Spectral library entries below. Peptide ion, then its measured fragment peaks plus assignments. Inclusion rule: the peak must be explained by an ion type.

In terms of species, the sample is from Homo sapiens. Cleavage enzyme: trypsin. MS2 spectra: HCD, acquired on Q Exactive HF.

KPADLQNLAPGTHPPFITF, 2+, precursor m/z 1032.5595
pk 358.215 6 "PFI internal"
pk 412.225 9 "b4"
pk 548.281 5 "y10-H2O^2"
pk 556.309 6 "PPFIT internal"
pk 624.334 5 "y5"
pk 653.360 6 "b6"
pk 672.348 5 "b13^2"
pk 721.395 100 "y6"
pk 750.364 5 "b7-NH3"
pk 842.947 6 "b16^2"
pk 843.452 10 "b16^2 isotope"
pk 858.442 5 "y7"
pk 880.491 14 "b8"
pk 941.497 9 "y8-H2O"
pk 951.526 32 "b9"
pk 1023.532 14 "prec-H2O^2"
pk 1113.586 34 "y10"
pk 1184.617 13 "y11"
pk 1206.629 6 "b12"
pk 1297.669 6 "y12"
pk 1325.683 8 "b13-H2O"
pk 1343.720 38 "b13"
pk 1411.736 6 "y13"
pk 1652.859 5 "y15"
pk 1653.853 6 "y15 isotope"
ID confidence: 0.99